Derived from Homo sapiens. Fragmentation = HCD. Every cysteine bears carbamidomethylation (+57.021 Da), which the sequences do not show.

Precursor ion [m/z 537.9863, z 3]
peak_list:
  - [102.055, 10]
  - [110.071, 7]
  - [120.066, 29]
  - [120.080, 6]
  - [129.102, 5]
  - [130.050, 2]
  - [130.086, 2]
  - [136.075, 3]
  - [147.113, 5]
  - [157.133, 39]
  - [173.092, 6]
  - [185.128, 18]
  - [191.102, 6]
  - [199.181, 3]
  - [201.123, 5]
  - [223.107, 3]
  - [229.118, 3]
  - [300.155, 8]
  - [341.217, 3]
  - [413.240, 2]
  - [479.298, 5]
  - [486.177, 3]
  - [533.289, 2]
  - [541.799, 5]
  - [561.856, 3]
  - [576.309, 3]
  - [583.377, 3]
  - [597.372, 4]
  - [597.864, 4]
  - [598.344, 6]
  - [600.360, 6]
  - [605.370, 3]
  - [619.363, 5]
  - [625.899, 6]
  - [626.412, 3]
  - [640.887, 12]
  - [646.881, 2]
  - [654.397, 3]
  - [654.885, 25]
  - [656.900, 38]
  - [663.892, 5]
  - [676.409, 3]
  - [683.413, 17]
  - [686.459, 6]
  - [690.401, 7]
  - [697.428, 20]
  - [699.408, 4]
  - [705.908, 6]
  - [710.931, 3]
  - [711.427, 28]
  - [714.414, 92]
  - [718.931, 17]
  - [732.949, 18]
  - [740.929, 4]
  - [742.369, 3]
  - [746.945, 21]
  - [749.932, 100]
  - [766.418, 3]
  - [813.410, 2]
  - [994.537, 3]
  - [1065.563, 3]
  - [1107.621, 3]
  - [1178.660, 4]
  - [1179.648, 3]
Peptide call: LADLIERDRLLLAT
Match confidence: 0.99
Chemical formula: C71H126N20O22
Precursor error: +0.9 ppm
Intensity explained: 70%
Source protein: Aldehyde dehydrogenase 1A1 (ALDH1A1, P00352)
Location: 92-105
Taxon: Homo sapiens
Neutral mass: 1610.937 Da
Annotation: 102.055 -> y1-H2O; 120.066 -> y1; 157.133 -> a2; 173.092 -> y2-H2O; 185.128 -> b2; 191.102 -> y2; 201.123 -> DL-CO internal; 229.118 -> DL internal; 300.155 -> b3; 413.240 -> b4; 479.298 -> y8(2+); 533.289 -> b9-NH3(2+); 541.799 -> b9(2+); 598.344 -> b10(2+); 600.360 -> y10(2+); 654.885 -> b11(2+); 656.900 -> y11(2+); 686.459 -> y6; 705.908 -> y12-NH3(2+); 711.427 -> b12(2+); 714.414 -> y12(2+); 740.929 -> y13-H2O(2+); 746.945 -> b13(2+); 749.932 -> y13(2+); 1065.563 -> b9-NH3; 1178.660 -> b10-NH3